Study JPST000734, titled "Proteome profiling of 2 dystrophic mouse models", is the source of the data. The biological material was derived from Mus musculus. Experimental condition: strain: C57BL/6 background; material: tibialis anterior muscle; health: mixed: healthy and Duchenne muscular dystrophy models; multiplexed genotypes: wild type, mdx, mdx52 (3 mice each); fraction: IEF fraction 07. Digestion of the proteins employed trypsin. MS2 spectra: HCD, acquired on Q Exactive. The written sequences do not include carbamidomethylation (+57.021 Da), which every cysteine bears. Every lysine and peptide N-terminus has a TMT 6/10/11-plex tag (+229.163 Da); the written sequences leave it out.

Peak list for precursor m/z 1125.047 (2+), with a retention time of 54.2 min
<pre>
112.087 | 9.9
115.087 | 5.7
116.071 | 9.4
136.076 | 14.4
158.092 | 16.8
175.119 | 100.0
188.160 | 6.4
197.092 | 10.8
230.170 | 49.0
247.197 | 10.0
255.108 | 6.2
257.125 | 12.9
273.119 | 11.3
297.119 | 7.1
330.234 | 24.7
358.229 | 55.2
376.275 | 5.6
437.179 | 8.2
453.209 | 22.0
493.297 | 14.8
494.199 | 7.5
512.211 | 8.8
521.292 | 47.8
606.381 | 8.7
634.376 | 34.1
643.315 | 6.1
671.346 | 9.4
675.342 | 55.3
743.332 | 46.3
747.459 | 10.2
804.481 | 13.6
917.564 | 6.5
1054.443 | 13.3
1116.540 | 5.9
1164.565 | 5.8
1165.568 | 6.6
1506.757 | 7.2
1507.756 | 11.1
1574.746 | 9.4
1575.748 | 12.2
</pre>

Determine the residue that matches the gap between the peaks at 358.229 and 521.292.
Taking the difference yields 163.063, in agreement with tyrosine (Y), residue mass 163.063.

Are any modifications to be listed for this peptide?
Negative.

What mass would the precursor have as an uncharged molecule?
It is 2248.079 Da, since (m/z − 1.00728) × 2 gives that value.

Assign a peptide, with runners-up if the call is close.
QYLLGLYDTAGQEDYDR
Confidence in the match: 99%
Close rivals: nothing close

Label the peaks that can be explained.
112.087 -> immonium R-NH3 | 136.076 -> immonium Y | 158.092 -> y1-NH3 | 175.119 -> y1 | 230.170 -> whole tag | 257.125 -> int. AGQ | 273.119 -> y2-NH3 | 330.234 -> a1 | 358.229 -> b1 | 453.209 -> y3 | 493.297 -> a2 | 521.292 -> b2 | 606.381 -> a3 | 634.376 -> b3 | 747.459 -> b4 | 804.481 -> b5 | 917.564 -> b6 | 1054.443 -> y9 | 1116.540 -> precursor-NH3++

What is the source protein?
Rho-related GTP-binding protein RhoQ (Rhoq, Q8R527), residues 56 to 72.

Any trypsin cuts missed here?
No missed cleavages.